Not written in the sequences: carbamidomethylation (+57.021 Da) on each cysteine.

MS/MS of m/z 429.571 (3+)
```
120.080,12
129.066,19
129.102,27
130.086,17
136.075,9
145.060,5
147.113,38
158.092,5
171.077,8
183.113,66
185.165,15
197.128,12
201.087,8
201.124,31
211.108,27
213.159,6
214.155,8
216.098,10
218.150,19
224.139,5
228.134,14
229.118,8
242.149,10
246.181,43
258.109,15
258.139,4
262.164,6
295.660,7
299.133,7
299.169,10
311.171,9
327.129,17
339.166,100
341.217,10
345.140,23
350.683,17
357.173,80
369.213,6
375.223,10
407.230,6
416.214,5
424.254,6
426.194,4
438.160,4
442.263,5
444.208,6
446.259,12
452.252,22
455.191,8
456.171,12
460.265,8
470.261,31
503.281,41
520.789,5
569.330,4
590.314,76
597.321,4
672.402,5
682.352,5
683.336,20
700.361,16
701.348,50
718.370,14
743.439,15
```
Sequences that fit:
#1 EVQLVQSGAEVK: almost certain, 99%
PTMs: none; Formula: C55H95N15O20; Share of listed intensity explained: 73%; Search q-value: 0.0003
Annotation:
147.113  y(1)
246.181  y(2)
375.223  y(3)
446.259  y(4)
503.281  y(5)
590.314  y(6)
295.660  y(6)^2
718.370  y(7)
229.118  b(2)
357.173  b(3)
470.261  b(4)
569.330  b(5)
129.102  y(1)-18
130.086  y(1)-17
700.361  y(7)-18
701.348  y(7)-17
350.683  y(7)-18^2
520.789  y(10)-18^2
211.108  b(2)-18
339.166  b(3)-18
452.252  b(4)-18
201.124  a(2)
442.263  a(4)
129.066  int(GA)
145.060  int(SG)
185.165  int(LV-28)
201.087  int(AE)
213.159  int(LV)
214.155  int(QL-28)
216.098  int(QS)
228.134  int(VQ)
242.149  int(QL)
258.109  int(GAE)
341.217  int(VQL)
345.140  int(SGAE)

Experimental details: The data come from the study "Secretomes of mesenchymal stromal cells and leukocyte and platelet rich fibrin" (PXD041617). This one is from Homo sapiens. The protease used was trypsin. Recorded with HCD fragmentation (instrument: LTQ Orbitrap Elite).